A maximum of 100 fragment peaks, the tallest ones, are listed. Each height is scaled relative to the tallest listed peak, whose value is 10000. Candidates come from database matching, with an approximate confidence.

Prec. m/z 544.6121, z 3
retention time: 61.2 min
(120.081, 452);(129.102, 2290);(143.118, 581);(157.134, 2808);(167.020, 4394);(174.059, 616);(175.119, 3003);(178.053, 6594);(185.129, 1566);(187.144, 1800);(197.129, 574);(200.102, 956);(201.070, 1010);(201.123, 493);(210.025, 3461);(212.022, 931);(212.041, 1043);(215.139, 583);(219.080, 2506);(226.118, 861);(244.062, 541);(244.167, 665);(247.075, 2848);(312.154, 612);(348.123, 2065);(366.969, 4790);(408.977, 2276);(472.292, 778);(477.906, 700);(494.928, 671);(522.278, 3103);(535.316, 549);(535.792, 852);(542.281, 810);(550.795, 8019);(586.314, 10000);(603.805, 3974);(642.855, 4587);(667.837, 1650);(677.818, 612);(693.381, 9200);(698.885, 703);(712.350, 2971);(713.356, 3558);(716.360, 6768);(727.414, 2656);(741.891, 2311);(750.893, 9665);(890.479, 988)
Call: MDTLAPESTRQNLR
P(correct): 90%
Modifications: none | Molecular formula: C66H114N22O24S | Monoisotopic mass: 1630.8097 Da | Mass error: +2.9 ppm | Matched intensity: 50% | Backbone bonds with an ion: 6 of 13 | Source protein: Heme oxygenase PigA (pigA, G3XCZ8) | Protein positions: 1-14 | Taxon: Pseudomonas aeruginosa | Residues whose order the peaks leave open: P6-L13
Peak identities: internal LA-CO = 157.134, y1 = 175.119, internal LA = 185.129, internal TL-CO = 187.144, internal TL-H2O = 197.129, internal TL = 215.139, a2 = 219.080, b2 = 247.075, b3 = 348.123, y9-NH3^2 = 542.281, y9^2 = 550.795, y10^2 = 586.314, y11^2 = 642.855, y12^2 = 693.381, y13-H2O^2 = 741.891, y13^2 = 750.893

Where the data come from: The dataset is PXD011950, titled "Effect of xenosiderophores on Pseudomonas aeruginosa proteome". Sample: Pseudomonas aeruginosa PAO1. Recorded for this sample: strain: PAO1; material: cell lysate; medium: iron-starvation medium. The proteins had been digested by trypsin. Data acquired on Q Exactive.